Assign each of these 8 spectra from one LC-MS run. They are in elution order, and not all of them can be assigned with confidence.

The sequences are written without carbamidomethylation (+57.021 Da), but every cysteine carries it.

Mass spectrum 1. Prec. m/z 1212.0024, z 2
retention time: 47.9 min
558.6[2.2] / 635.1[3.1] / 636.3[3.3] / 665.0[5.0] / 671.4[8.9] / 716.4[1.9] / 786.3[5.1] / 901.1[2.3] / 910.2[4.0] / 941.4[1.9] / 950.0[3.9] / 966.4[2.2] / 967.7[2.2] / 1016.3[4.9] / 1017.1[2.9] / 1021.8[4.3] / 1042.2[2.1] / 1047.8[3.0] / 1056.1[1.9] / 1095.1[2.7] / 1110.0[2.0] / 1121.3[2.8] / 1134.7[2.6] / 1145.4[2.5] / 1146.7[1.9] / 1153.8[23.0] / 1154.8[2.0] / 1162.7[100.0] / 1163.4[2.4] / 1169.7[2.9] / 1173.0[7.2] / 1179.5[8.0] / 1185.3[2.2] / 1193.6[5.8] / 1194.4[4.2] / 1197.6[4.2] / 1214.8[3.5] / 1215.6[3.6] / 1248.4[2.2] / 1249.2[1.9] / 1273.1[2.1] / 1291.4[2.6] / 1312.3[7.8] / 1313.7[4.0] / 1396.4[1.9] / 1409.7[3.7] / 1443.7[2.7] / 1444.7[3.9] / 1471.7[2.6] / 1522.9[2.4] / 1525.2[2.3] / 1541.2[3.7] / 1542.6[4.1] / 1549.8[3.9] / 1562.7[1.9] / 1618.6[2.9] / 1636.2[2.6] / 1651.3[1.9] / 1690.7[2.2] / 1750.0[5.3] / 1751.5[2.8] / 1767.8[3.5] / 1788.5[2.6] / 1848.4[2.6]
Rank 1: GGEFDEFVNDDT[Phospho]DDDLPVSKK isolated at M+1
Conf.: medium, 80%
Other candidates: GGEFDEFVN[Deamidated]DDT[Phospho]DDDLPVSKK (very low, 20%)
The extra dalton could be deamidation or an isotope peak.
Taxon: Mus musculus
Peak identities for the first candidate: 635.1 -> b6, 671.4 -> y6, 786.3 -> y7, 1162.7 -> prec-H3PO4²⁺, 1179.5 -> y10-H2O, 1312.3 -> y11, 1443.7 -> y13-H3PO4, 1542.6 -> y14-H3PO4, 1636.2 -> b14, 1751.5 -> b15

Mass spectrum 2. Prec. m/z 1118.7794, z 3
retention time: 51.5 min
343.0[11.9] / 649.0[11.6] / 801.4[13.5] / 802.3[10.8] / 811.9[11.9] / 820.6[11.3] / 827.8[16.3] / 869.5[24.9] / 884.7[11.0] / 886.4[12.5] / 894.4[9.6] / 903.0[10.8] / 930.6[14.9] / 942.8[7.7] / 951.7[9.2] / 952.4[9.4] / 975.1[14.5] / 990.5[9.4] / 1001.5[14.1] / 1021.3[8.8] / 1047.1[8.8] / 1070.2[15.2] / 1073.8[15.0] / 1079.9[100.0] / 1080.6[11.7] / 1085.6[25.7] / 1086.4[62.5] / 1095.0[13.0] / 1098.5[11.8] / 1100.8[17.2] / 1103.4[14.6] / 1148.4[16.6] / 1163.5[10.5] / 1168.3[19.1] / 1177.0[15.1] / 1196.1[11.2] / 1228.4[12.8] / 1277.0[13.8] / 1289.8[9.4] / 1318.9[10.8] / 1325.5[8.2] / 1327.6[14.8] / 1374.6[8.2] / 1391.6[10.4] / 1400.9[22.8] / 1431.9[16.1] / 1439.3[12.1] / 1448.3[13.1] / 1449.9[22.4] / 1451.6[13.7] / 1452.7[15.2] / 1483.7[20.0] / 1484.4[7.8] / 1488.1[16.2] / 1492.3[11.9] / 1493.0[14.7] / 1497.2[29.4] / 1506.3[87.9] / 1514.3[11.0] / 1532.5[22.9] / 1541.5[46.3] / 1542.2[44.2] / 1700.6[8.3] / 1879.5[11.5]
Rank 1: RTDS[Phospho]THSSNES[Phospho]EYTFSSEFAETEDIAPR isolated at M+1
Conf.: very low, 15%
Other candidates: RTDSTHS[Phospho]SNES[Phospho]EYTFSSEFAETEDIAPR isolated at M+1 (very low, 10%); RTDST[Phospho]HSSNES[Phospho]EYTFSSEFAETEDIAPR isolated at M+1 (very low, 10%); RTDSTHSS[Phospho]NES[Phospho]EYTFSSEFAETEDIAPR isolated at M+1 (very low, 5%); something unlisted (low, 60%)
Same sequence; the site is what is uncertain.
Peak identities for the first candidate: 343.0 -> y3, 801.4 -> y7, 827.8 -> b13²⁺, 869.5 -> b14-H2O²⁺, 903.0 -> b15-H3PO4²⁺, 930.6 -> y8, 942.8 -> b15-H2O²⁺, 951.7 -> b15²⁺, 952.4 -> b8, 1001.5 -> y9, 1079.9 -> y18²⁺, 1103.4 -> b18²⁺, 1148.4 -> y10, 1163.5 -> b20-H3PO4²⁺, 1177.0 -> b19²⁺, 1196.1 -> y21-H3PO4²⁺, 1277.0 -> b21²⁺, 1327.6 -> b22²⁺, 1400.9 -> b24-H3PO4²⁺, 1449.9 -> b24²⁺, 1451.6 -> y13, 1452.7 -> y13+i, 1493.0 -> b26-H3PO4²⁺, 1497.2 -> b25-H2O²⁺, 1506.3 -> b25²⁺, 1532.5 -> b26-H2O²⁺, 1541.5 -> b26²⁺ or b27-H3PO4²⁺

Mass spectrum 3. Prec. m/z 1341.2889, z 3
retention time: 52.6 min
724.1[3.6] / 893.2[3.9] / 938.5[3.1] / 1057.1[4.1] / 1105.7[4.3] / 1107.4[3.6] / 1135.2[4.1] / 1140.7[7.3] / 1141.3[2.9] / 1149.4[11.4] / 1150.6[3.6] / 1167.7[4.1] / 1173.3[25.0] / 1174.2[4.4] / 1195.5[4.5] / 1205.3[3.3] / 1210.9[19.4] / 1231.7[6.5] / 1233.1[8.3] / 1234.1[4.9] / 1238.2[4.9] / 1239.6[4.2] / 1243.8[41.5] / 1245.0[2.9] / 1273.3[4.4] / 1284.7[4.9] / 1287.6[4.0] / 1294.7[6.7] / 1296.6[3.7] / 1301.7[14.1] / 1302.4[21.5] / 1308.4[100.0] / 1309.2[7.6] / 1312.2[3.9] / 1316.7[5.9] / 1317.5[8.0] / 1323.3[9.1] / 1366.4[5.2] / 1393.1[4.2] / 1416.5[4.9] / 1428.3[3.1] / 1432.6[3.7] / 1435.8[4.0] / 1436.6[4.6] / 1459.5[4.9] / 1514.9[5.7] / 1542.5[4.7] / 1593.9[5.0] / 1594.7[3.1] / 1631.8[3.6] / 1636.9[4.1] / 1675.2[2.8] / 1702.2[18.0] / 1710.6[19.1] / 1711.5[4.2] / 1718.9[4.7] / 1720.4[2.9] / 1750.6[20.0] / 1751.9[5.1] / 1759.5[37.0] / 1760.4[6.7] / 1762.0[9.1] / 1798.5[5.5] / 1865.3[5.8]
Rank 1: YEPIPFSASMNESTPTGITDHIAQGPEPNLEES[Phospho]PKR isolated at M+2
Conf.: medium, 65%
Other candidates: YEPIPFSASMNESTPTGITDHIAQGPEPN[Deamidated]LEES[Phospho]PKR isolated at M+1 (very low, 10%); YEPIPFSASMNESTPTGITDHIAQ[Deamidated]GPEPNLEES[Phospho]PKR isolated at M+1 (very low, 5%); something unlisted (very low, 20%)
The extra dalton could be deamidation or an isotope peak.
Taxon: Mus musculus
Peak identities for the first candidate: 938.5 -> y7, 1149.4 -> y9, 1173.3 -> y32³⁺, 1210.9 -> y33³⁺ or y34-H3PO4³⁺, 1294.7 -> b24²⁺, 1308.4 -> prec-H3PO4³⁺, 1323.3 -> b25²⁺, 1432.6 -> y12, 1514.9 -> y27²⁺, 1593.9 -> y29²⁺, 1631.8 -> y14, 1702.2 -> y31-NH3²⁺ or y31-H2O²⁺, 1710.6 -> y32-H3PO4²⁺ or y31²⁺, 1750.6 -> y32-H2O²⁺ or y32-NH3²⁺, 1759.5 -> y32²⁺, 1762.0 -> b33-H3PO4²⁺

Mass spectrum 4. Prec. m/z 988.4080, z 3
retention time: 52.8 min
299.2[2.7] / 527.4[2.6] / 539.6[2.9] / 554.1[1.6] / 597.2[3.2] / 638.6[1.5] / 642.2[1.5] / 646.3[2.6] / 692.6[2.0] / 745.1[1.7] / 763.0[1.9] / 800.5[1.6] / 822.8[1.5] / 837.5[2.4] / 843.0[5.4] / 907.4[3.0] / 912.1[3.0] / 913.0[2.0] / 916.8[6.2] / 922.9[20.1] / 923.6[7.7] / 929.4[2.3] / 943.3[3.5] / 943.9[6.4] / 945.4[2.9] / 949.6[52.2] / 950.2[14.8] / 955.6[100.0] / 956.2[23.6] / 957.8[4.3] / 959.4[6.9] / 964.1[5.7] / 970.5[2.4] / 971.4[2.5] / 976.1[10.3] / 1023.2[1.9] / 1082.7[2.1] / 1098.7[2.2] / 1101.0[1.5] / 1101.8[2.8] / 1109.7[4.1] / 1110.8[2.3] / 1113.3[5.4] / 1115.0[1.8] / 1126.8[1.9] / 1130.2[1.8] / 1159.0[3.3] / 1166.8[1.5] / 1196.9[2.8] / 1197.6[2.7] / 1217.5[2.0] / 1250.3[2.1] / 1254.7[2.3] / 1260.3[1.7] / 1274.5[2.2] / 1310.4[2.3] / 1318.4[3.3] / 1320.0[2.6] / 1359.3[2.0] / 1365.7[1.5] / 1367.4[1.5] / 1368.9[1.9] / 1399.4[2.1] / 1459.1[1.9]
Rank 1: KTLLS[Phospho]DT[Phospho]ETECGCDDSKTDISWLK isolated at M+1
Conf.: low, 55%
Other candidates: KT[Phospho]LLS[Phospho]DTETECGCDDSKTDISWLK isolated at M+1 (very low, 25%); KT[Phospho]LLSDT[Phospho]ETECGCDDSKTDISWLK isolated at M+1 (very low, 10%); KTLLS[Phospho]DTET[Phospho]ECGCDDSKTDISWLK isolated at M+1 (very low, 5%)
Same sequence; the site is what is uncertain.
Taxon: Mus musculus
Peak identities for the first candidate: 646.3 -> y5, 843.0 -> y14²⁺, 907.4 -> y15²⁺, 943.3 -> b15²⁺, 950.2 -> b8-H3PO4, 955.6 -> prec-H3PO4³⁺, 1113.3 -> y18²⁺, 1159.0 -> b19²⁺

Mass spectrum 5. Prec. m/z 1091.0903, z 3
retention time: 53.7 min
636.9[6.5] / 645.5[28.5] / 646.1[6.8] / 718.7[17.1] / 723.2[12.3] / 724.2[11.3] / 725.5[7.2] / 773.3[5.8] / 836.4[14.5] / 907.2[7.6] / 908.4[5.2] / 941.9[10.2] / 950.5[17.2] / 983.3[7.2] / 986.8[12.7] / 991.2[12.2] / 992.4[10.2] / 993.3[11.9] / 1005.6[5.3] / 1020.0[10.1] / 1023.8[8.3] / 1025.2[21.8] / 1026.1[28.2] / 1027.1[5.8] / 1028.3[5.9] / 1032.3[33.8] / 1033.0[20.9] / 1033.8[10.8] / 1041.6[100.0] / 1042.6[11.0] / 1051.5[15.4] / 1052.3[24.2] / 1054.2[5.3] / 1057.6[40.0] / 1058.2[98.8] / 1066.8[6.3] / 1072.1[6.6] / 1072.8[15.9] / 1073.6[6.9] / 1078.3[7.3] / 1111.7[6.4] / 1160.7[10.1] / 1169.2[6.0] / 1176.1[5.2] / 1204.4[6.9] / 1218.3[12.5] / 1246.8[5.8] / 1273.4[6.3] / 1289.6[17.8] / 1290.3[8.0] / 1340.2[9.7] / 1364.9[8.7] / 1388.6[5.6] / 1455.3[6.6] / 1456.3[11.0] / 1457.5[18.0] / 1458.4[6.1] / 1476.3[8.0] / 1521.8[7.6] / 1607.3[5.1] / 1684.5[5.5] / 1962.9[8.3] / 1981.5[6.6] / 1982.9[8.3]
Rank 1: WTSDEEDKSS[Phospho]DDDDEFPELNGPFCAER isolated at M+1
Conf.: very low, 35%
Other candidates: WTSDEEDKS[Phospho]SDDDDEFPELNGPFCAER isolated at M+1 (very low, 20%); WTS[Phospho]DEEDKSSDDDDEFPELNGPFCAER isolated at M+1 (very low, 20%); WT[Phospho]SDEEDKSSDDDDEFPELNGPFCAER isolated at M+1 (very low, 10%); something unlisted (very low, 15%)
Same sequence; the site is what is uncertain.
Taxon: Mus musculus
Peak identities for the first candidate: 645.5 -> y11²⁺, 718.7 -> y12²⁺, 836.4 -> y7, 950.5 -> y8, 1058.2 -> prec-H3PO4³⁺, 1078.3 -> b9, 1111.7 -> b19-H3PO4²⁺, 1160.7 -> b19²⁺, 1169.2 -> b20-H3PO4²⁺, 1204.4 -> y20²⁺, 1218.3 -> b20²⁺, 1246.8 -> b21²⁺, 1289.6 -> y11, 1457.5 -> b12-H2O, 1981.5 -> b16

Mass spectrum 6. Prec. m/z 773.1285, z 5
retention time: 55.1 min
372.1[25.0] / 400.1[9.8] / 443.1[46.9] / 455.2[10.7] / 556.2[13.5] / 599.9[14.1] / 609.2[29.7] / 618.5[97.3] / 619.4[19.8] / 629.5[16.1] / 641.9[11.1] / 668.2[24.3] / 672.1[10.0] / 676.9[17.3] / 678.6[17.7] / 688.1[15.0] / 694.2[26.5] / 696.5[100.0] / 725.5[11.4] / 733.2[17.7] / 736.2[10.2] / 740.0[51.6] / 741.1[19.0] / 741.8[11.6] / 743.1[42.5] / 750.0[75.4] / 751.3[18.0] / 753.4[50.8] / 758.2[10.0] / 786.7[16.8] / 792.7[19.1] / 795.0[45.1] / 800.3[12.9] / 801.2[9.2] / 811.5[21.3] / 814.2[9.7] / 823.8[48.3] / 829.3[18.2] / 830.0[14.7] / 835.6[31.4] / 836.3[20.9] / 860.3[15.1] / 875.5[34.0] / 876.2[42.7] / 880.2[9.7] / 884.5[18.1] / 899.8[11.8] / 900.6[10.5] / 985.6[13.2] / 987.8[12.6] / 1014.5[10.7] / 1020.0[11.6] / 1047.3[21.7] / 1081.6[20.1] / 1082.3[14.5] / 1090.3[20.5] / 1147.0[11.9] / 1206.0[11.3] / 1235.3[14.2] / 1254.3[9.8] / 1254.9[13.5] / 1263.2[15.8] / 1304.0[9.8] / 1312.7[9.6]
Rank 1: S[Phospho]AFKLDSDS[Phospho]DEEDAQFFSMASGVPQTPAPEPSRR isolated at M+2
Conf.: low, 40%
Other candidates: S[Phospho]AFKLDS[Phospho]DSDEEDAQFFSMASGVPQTPAPEPSRR isolated at M+2 (very low, 35%); SAFKLDS[Phospho]DS[Phospho]DEEDAQFFSMASGVPQTPAPEPSRR isolated at M+2 (very low, 10%); something unlisted (very low, 15%)
Same sequence; the site is what is uncertain.
Peak identities for the first candidate: 400.1 -> y3-H2O, 556.2 -> b9²⁺, 618.5 -> y11²⁺, 629.5 -> b11-H3PO4²⁺, 696.5 -> y13²⁺, 740.0 -> y14²⁺, 743.1 -> b12²⁺, 751.3 -> b13-H3PO4²⁺, 753.4 -> prec-H3PO4⁵⁺, 800.3 -> b13²⁺, 829.3 -> b7, 835.6 -> b14²⁺ or y23³⁺, 884.5 -> y17²⁺, 899.8 -> b15²⁺, 1047.3 -> b17²⁺, 1081.6 -> b18-H2O²⁺, 1090.3 -> b18²⁺, 1235.3 -> b21²⁺, 1312.7 -> b24-H3PO4²⁺

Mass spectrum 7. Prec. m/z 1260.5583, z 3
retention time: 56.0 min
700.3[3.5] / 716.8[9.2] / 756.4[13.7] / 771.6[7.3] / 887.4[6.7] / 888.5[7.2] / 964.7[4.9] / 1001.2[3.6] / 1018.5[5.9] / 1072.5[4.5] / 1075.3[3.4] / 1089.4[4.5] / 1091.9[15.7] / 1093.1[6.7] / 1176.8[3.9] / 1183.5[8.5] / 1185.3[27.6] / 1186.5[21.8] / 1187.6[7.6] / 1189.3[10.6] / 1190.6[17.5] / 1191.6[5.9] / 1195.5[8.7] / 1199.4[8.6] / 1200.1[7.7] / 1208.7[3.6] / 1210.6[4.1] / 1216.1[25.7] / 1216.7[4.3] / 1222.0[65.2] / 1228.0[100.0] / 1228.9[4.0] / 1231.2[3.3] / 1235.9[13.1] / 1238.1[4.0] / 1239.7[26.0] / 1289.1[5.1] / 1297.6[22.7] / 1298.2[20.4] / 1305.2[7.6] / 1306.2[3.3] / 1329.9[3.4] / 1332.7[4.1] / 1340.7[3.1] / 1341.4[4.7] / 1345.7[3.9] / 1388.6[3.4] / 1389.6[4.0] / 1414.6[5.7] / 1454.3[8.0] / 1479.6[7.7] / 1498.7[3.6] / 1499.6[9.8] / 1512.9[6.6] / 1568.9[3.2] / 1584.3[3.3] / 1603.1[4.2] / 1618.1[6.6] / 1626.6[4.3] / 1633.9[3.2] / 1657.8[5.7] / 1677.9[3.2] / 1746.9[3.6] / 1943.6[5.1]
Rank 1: HNLFEDNMALPSES[Phospho]VSS[Phospho]LTDLKTAMGSNQASPAR isolated at M+1
Conf.: very low, 25%
Other candidates: HNLFEDNMALPSES[Phospho]VS[Phospho]SLTDLKTAMGSNQASPAR isolated at M+1 (very low, 15%); HNLFEDNMALPSESVS[Phospho]S[Phospho]LTDLKTAMGSNQASPAR isolated at M+1 (very low, 15%); HNLFEDNMALPSES[Phospho]VSSLT[Phospho]DLKTAMGSNQASPAR isolated at M+1 (very low, 10%); something unlisted (very low, 35%)
Same sequence; the site is what is uncertain.
Peak identities for the first candidate: 716.8 -> y14²⁺, 756.4 -> b6, 887.4 -> y9, 1018.5 -> y10, 1089.4 -> y11, 1091.9 -> y21-H3PO4²⁺, 1185.3 -> b10, 1190.6 -> y12, 1191.6 -> y12+i, 1200.1 -> y23-H3PO4²⁺, 1222.0 -> b21-H2O²⁺, 1228.0 -> prec-H3PO4³⁺, 1231.2 -> b21²⁺, 1297.6 -> y24²⁺, 1305.2 -> y25-H3PO4²⁺, 1340.7 -> y26-H3PO4²⁺, 1389.6 -> y26²⁺, 1498.7 -> b13, 1626.6 -> b30-H3PO4²⁺

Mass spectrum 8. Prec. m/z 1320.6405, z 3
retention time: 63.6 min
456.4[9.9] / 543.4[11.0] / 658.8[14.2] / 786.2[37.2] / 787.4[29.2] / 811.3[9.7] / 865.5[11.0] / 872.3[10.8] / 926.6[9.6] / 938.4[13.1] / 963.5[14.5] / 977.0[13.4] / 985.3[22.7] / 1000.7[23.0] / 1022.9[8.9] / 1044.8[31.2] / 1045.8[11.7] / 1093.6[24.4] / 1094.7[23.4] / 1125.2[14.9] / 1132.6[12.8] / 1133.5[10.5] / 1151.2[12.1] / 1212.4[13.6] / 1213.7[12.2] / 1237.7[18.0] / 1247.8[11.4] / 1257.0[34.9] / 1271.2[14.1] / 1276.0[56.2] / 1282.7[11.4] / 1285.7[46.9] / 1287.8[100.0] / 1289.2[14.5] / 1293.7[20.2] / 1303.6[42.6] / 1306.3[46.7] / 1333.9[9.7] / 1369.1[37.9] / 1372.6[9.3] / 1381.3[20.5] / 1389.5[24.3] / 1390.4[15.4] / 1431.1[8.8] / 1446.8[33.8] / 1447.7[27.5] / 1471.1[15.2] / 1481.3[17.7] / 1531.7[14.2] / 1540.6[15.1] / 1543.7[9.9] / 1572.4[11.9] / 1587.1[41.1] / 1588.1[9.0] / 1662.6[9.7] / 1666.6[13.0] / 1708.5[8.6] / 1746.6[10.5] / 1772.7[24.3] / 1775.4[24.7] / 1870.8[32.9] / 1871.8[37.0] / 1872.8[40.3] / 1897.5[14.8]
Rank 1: GKEIDLESIFSLN[Deamidated]PDLVPDEDIEPS[Phospho]PELPPPSSSSK isolated at M+1
Conf.: fairly high, 85%
Other candidates: something unlisted (very low, 15%)
Calculated mass: 3957.8548 Da
Bonds covered: 12 of 35
Taxon: Mus musculus
Order not shown by the fragments: G1-D5, L6-S8, S11-N13, P14-L16, V17-D19, D21-E23, P26-L28, P29-K36
Peak identities: 786.2 -> y8, 872.3 -> b8, 938.4 -> y17²⁺, 985.3 -> b9, 1044.8 -> y19²⁺ or y20-H3PO4²⁺, 1125.2 -> y11, 1132.6 -> b10, 1133.5 -> b10+i, 1257.0 -> y23²⁺, 1285.7 -> b23²⁺, 1287.8 -> prec-H3PO4³⁺, 1333.9 -> b24²⁺, 1369.1 -> b25-H3PO4²⁺, 1389.5 -> y13, 1390.4 -> y13+i, 1587.1 -> b28²⁺, 1708.5 -> y31²⁺, 1746.6 -> y16, 1772.7 -> b16

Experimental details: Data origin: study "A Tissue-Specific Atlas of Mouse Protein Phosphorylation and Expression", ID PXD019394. Sample origin: Mus musculus. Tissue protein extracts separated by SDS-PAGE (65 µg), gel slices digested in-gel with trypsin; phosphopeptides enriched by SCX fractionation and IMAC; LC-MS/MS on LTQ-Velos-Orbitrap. Experimental condition: run type: fraction series; material: testis; extract: phosphopeptides, SCX-IMAC enrichment; fraction: 8. Proteins were subjected to digestion with trypsin. Dissociation method: CID. MS2 resolution: low (0.5 m/z tolerance).